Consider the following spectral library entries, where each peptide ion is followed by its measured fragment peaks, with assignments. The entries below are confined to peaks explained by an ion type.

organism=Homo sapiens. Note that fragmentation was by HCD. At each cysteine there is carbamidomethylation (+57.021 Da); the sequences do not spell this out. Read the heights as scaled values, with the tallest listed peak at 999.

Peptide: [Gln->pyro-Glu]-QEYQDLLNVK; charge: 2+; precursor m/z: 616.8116
136.075 999 immonium Y
701.418 166 y6+
360.223 153 y3+
147.112 144 y1+
473.307 119 y4+
246.180 111 y2+
292.129 107 internal YQ
586.392 97 y5+
812.450 95 y7-NH3+
228.134 71 internal LN
407.156 70 internal YQD
647.226 70 b5+
130.086 67 y1-NH3+
129.102 67 y1-H2O+
244.092 66 internal QD
343.197 57 y3-NH3+
101.071 50 immonium Q
186.123 49 internal NV-CO
404.144 46 b3+
829.472 42 y7+
229.117 40 internal DL
241.082 38 b2+
406.237 38 y7-H2O++
341.218 34 internal LLN
213.086 31 a2+
342.201 30 internal DLL
201.123 28 internal DL-CO
214.118 27 internal NV
376.149 22 a3+
532.205 21 b4+
421.171 20 internal EYQ
357.175 19 internal QDL
102.055 16 immonium E
227.175 14 internal LL
Confidence in the match: secure, 99%